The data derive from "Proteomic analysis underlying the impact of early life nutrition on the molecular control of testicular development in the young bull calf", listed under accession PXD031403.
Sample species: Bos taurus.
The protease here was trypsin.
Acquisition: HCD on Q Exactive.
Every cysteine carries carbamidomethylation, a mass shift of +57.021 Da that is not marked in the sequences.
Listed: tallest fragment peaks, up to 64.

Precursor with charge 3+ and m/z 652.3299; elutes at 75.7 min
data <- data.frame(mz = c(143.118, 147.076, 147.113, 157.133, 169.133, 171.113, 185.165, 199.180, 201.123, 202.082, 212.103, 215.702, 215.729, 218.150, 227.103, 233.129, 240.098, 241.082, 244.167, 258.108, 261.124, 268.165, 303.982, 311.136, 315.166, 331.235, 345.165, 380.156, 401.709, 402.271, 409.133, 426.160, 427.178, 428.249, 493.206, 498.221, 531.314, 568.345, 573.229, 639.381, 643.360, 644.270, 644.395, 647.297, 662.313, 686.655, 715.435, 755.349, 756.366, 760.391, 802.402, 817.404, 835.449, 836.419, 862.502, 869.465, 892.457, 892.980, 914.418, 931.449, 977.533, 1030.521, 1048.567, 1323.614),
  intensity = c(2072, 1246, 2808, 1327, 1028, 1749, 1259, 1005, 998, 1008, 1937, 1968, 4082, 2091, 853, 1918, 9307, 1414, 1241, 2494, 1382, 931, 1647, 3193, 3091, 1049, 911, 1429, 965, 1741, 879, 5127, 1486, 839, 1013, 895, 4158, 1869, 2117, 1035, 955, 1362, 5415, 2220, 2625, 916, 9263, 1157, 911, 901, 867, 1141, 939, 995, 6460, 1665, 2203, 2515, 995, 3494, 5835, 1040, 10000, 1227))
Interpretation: NSLLPVDDAVNGLNEEQK - probable
Mods: none | Formula: C82H135N23O32 | Calculated mass: 1953.9643 Da | Error: +1.8 ppm | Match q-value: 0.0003 | Taxon: Bos taurus | Specificity: one end was not made by the enzyme
Annotated peaks:
- y1, 147.113
- b2, 202.082
- b3, 315.166
- b4, 428.249
- y5, 647.297
- y6, 760.391
- y7, 817.404
- b8-H2O, 836.419
- y8-NH3, 914.418
- y8, 931.449
- y9, 1030.521